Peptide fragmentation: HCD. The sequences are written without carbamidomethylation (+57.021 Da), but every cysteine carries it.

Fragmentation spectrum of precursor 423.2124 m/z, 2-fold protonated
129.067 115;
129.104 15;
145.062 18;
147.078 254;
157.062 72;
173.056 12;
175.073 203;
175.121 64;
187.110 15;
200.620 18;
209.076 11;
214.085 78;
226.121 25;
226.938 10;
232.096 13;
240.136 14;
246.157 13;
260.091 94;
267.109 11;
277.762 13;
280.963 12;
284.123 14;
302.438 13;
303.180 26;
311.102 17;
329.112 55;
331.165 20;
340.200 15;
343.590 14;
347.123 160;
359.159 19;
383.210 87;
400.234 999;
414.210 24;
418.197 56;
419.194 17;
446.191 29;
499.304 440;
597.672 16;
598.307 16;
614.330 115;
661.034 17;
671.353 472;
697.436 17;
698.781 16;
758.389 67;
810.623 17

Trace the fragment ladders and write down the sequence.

Precursor at m/z 423.2124 and 2+, hence neutral mass 844.410 Da.

Starting from water plus a proton (19.018), the y series reads from the C-terminus:
y1 175.121: +156.103 = R
y2 246.157: +71.036 = A
y3 303.180: +57.023 = G
y4 400.234: +97.054 = P
y5 499.304: +99.070 = V
y6 614.330: +115.026 = D
y7 671.353: +57.023 = G
y8 758.389: +87.036 = S
Difference between MH+ and the last y ion: 87.03 = S

b series from the N-terminal end, starting value H+ (1.007):
b2 175.073: +174.066 = a mass that would fit S + S
b3 232.096: +57.023 = G
b4 347.123: +115.027 = D
b5 446.191: +99.068 = V

The matched peptide reads SSGDVPGAR and has a calculated mass of 844.404 Da.

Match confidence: 0.99
Labelled peaks: 175.121 y1; 246.157 y2; 303.180 y3; 400.234 y4; 200.620 y4^2+; 499.304 y5; 614.330 y6; 671.353 y7; 758.389 y8; 175.073 b2; 232.096 b3; 347.123 b4; 446.191 b5; 383.210 y4-NH3; 157.062 b2-H2O; 214.085 b3-H2O; 329.112 b4-H2O; 147.078 a2; 418.197 a5; 414.210 prec-H2O^2+; 129.067 GA internal; 145.062 SG internal; 173.056 GD internal; 226.121 PGA internal; 260.091 SGD internal; 359.159 SGDV internal